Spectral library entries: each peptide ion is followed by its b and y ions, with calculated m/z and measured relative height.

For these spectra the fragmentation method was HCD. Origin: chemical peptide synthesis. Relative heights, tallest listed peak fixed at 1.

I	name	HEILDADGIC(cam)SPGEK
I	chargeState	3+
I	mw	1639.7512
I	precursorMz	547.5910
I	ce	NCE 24
# m/z	norm. int.	Ion
964.473	0.07	b9
962.425	0.02	y9
851.389	0.50	b8
847.398	0.06	y8
794.368	0.07	b7
790.376	0.03	y7
679.341	0.12	b6
677.292	1.00	y6
608.304	0.16	b5
517.262	0.18	y5
493.277	0.09	b4
482.740	0.02	b9²⁺
481.716	0.01	y9²⁺
430.230	0.13	y4
426.198	0.07	b8²⁺
424.203	0.02	y8²⁺
397.688	0.04	b7²⁺
395.692	0.05	y7²⁺
380.193	0.04	b3
340.174	0.03	b6²⁺
339.150	0.18	y6²⁺
333.177	0.01	y3
267.109	0.02	b2
147.113	0.01	y1

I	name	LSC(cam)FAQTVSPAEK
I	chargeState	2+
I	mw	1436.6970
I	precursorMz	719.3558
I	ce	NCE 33
# m/z	norm. int.	Ion
1324.620	0.07	y12
1237.588	0.09	y11
1077.557	0.34	y10
930.489	0.64	y9
859.452	0.33	y8
808.366	0.02	b7
731.393	0.52	y7
707.318	0.04	b6
630.346	0.27	y6
619.298	0.06	y11²⁺
579.260	0.04	b5
531.277	0.71	y5
508.222	0.04	b4
444.245	1.00	y4
361.154	0.15	b3
347.193	0.08	y3
276.155	0.13	y2
201.123	0.20	b2
147.113	0.18	y1

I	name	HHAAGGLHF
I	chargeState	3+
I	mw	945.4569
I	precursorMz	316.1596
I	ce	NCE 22
# m/z	norm. int.	Ion
644.326	0.25	b7
601.309	0.21	y6
531.242	0.35	b6
530.272	1.00	y5
473.251	0.16	y4
417.199	0.03	b4
416.229	0.08	y3
391.196	0.10	b8²⁺
346.162	0.69	b3
322.667	0.04	b7²⁺
303.145	0.48	y2
301.158	0.07	y6²⁺
275.125	0.96	b2
266.125	0.07	b6²⁺
265.640	0.06	y5²⁺
237.614	0.07	b5²⁺
237.129	0.05	y4²⁺
209.103	0.32	b4²⁺
208.618	0.01	y3²⁺
173.585	0.23	b3²⁺
166.086	0.23	y1
138.066	0.10	b2²⁺

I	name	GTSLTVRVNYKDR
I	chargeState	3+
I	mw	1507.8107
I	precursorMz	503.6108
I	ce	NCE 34
# m/z	norm. int.	Ion
794.416	0.04	y6
695.347	0.04	y5
675.878	0.96	y11²⁺
667.857	0.06	b12²⁺
632.362	0.40	y10²⁺
581.304	0.04	y4
575.820	1.00	y9²⁺
546.296	0.01	b10²⁺
525.296	0.19	y8²⁺
475.762	0.05	y7²⁺
418.241	0.03	y3
397.711	0.01	y6²⁺
290.146	0.02	y2
246.108	0.02	b3
175.119	0.26	y1
159.076	0.11	b2

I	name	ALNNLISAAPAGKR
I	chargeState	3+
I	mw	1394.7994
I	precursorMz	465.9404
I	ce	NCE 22
# m/z	norm. int.	Ion
870.516	0.04	y9
797.452	0.01	b8
757.432	0.10	y8
670.399	0.03	y7
662.888	0.04	y13²⁺
606.346	1.00	y12²⁺
599.362	0.03	y6
549.325	0.14	y11²⁺
528.325	0.12	y5
526.298	0.05	b5
492.303	0.08	y10²⁺
435.761	0.24	y9²⁺
413.214	0.03	b4
379.219	0.12	y8²⁺
335.703	0.01	y7²⁺
300.185	0.02	y6²⁺
299.171	0.02	b3
264.666	0.07	y5²⁺
185.128	0.14	b2

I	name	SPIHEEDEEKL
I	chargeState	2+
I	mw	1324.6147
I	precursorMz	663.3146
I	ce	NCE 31
# m/z	norm. int.	Ion
1141.537	0.13	y9
1066.432	1.00	b9
1028.453	0.49	y8
937.390	0.35	b8
891.394	0.23	y7
808.347	0.28	b7
762.352	0.17	y6
693.320	0.15	b6
619.799	0.28	y10²⁺
597.767	0.25	b10²⁺
571.272	0.27	y9²⁺
514.730	0.41	y8²⁺
435.235	0.34	b4
389.239	0.17	y3
298.176	0.17	b3
260.197	0.53	y2
185.092	0.21	b2

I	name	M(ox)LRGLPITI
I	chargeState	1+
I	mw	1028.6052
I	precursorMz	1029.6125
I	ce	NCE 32
# m/z	norm. int.	Ion
882.577	0.80	y8
769.493	0.23	y7
587.333	0.11	b5
443.286	1.00	y4
417.228	0.18	b3
261.127	0.07	b2
233.150	0.21	y2

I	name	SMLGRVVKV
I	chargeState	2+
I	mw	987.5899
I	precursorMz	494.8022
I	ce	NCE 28
# m/z	norm. int.	Ion
901.565	0.02	y8
871.518	0.19	b8
770.525	0.95	y7
743.423	1.00	b7
657.441	0.53	y6
644.355	0.18	b6
600.419	0.02	y5
545.286	0.07	b5
451.286	0.16	y8²⁺
444.318	0.02	y4
436.263	0.07	b8²⁺
385.766	0.23	y7²⁺
345.250	0.03	y3
332.164	0.06	b3
322.681	0.02	b6²⁺
246.181	0.37	y2
219.080	0.51	b2
118.086	0.07	y1

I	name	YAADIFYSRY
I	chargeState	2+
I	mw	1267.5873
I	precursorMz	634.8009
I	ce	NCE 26
# m/z	norm. int.	Ion
1105.531	0.19	y9
1087.521	0.02	b9
1034.494	0.78	y8
963.457	0.40	y7
848.430	0.32	y6
844.388	0.01	b7
735.346	1.00	y5
681.324	0.04	b6
588.278	0.37	y4
544.264	0.05	b9²⁺
534.256	0.13	b5
517.751	0.01	y8²⁺
425.214	0.15	y3
424.719	0.02	y6²⁺
421.172	0.35	b4
338.182	0.03	y2
306.145	0.14	b3
235.108	0.68	b2
182.081	0.02	y1

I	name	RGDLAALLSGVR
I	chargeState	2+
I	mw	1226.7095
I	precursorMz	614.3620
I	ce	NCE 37
# m/z	norm. int.	Ion
1071.616	0.43	y11
1053.605	0.15	b11
1014.594	0.16	y10
954.537	0.41	b10
899.567	0.83	y9
897.515	0.12	b9
810.483	0.23	b8
786.483	0.32	y8
715.446	0.27	y7
697.399	0.64	b7
644.409	0.15	y6
584.315	0.48	b6
531.325	0.12	y5
513.278	0.11	b5
449.261	0.02	b9²⁺
442.241	0.06	b4
418.241	0.12	y4
405.745	0.05	b8²⁺
349.203	0.07	b7²⁺
331.209	0.08	y3
329.157	1.00	b3
292.661	0.03	b6²⁺
274.187	0.05	y2
214.130	0.07	b2
175.119	0.89	y1

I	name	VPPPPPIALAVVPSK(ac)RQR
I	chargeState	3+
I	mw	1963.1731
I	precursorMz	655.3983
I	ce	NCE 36
# m/z	norm. int.	Ion
1573.954	0.04	y14
1476.901	0.03	y13
1266.764	0.01	y11
1195.727	0.01	y10
1082.643	0.04	y9
1011.606	0.02	y8
933.060	0.01	y17²⁺
912.537	0.03	y7
884.533	0.96	y16²⁺
836.007	1.00	y15²⁺
813.469	0.06	y6
787.480	0.97	y14²⁺
738.954	0.47	y13²⁺
690.428	0.06	y12²⁺
633.886	0.15	y11²⁺
598.367	0.04	y10²⁺
541.825	0.03	y9²⁺
506.307	0.01	y8²⁺
407.238	0.01	y6²⁺
197.128	0.15	b2
175.119	0.04	y1

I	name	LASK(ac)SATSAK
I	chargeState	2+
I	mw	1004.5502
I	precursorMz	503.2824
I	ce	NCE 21
# m/z	norm. int.	Ion
892.473	0.16	y9
859.452	0.01	b9
821.436	0.81	y8
734.404	0.12	y7
701.383	0.02	b7
600.335	0.01	b6
564.299	0.37	y6
529.298	0.02	b5
477.267	0.09	y5
446.740	0.28	y9²⁺
442.266	0.06	b4
411.222	1.00	y8²⁺
406.230	0.07	y4
367.706	0.02	y7²⁺
305.182	0.07	y3
272.160	0.07	b3
218.150	0.03	y2
185.128	0.55	b2
147.113	0.04	y1

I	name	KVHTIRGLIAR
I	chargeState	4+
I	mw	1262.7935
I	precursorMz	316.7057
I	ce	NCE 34
# m/z	norm. int.	Ion
529.346	0.18	y5
518.822	0.19	y9²⁺
472.324	0.03	y4
450.293	0.80	y8²⁺
399.769	0.47	y7²⁺
379.240	0.07	y10³⁺
365.230	0.04	b3
359.240	0.26	y3
346.217	0.34	y9³⁺
343.227	0.17	y6²⁺
246.156	1.00	y2
183.118	0.02	b3²⁺
180.124	0.01	y3²⁺
175.119	0.47	y1